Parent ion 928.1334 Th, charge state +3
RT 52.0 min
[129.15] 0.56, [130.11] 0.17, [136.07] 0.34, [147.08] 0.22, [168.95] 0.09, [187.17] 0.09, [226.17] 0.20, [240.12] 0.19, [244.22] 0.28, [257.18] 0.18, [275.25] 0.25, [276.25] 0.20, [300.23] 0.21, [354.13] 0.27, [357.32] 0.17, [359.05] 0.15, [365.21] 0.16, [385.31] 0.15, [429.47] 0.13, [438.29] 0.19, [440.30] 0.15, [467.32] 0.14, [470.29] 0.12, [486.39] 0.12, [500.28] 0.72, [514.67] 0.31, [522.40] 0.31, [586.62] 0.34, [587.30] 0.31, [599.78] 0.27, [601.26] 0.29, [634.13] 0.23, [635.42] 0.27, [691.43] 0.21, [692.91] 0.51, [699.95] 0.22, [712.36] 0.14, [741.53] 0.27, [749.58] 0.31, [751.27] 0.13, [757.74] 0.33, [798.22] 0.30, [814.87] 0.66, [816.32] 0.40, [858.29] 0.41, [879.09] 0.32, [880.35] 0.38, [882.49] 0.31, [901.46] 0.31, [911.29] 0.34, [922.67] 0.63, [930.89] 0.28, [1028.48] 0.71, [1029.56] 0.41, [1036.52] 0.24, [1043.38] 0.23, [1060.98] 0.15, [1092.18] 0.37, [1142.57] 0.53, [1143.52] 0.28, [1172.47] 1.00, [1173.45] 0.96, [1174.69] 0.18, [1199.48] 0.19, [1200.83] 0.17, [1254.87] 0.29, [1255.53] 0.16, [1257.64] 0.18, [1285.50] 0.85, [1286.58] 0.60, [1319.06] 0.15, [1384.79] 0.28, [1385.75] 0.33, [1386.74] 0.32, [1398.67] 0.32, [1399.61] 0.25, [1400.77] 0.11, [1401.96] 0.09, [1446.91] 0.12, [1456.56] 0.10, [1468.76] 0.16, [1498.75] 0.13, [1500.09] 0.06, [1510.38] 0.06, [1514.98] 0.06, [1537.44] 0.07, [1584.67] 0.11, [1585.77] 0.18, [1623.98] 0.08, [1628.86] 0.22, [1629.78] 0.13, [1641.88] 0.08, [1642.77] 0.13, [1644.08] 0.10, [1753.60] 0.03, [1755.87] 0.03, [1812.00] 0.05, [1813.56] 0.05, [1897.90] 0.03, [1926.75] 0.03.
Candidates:
- RTGYESGEYEILGEGLGIKETPQQK	0.99
PTMs: none | Molecular formula: C121H192N32O43 | Calculated monoisotopic mass: 2781.3821 Da | Mass error: -1.3 ppm | Matched intensity: 46% | Cleavages seen: 15 of 24 | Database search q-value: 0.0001 | Precursor neutral mass: 2781.378 Da | Order not shown by the fragments: R1-G7, G13-E14, K19-E20, P22-Q23
Marked peaks: 147.08 = y1, 275.25 = y2, 500.28 = y4, 601.26 = y5, 858.29 = y7, 486.39 = y8 2+, 1028.48 = y9, 514.67 = y9 2+, 599.78 = y11 2+, 1384.79 = y13, 692.91 = y13 2+, 749.58 = y14 2+, 751.27 = b7, 880.35 = b8, 1043.38 = b9, 522.40 = b9 2+, 1172.47 = b10, 586.62 = b10 2+, 1285.50 = b11, 1398.67 = b12, 699.95 = b12 2+, 1584.67 = b14, 1641.88 = b15, 1812.00 = b17, 1254.87 = b23 2+, 1319.06 = b24 2+, 257.18 = y2-H2O, 712.36 = y6-H2O, 129.15 = a1 or y1-H2O, 240.12 = b2-H2O or b4 2+, 1036.52 = y19-NH3 2+ or y19-H2O 2+, 136.07 = imm. Y, 1029.56 = y9 iso1, 1286.58 = b11 iso1, 1399.61 = b12 iso1

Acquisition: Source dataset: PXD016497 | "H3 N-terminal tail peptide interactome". Organism: Xenopus laevis. Experimental condition: material: egg extract; extract: biotinylated H3.3 N-terminal tail peptide pull-down, streptavidin beads. Protease for the digest: trypsin. Spectra from Orbitrap Fusion, fragmentation method HCD. Fragment masses are of low resolution, good to about 0.5 m/z.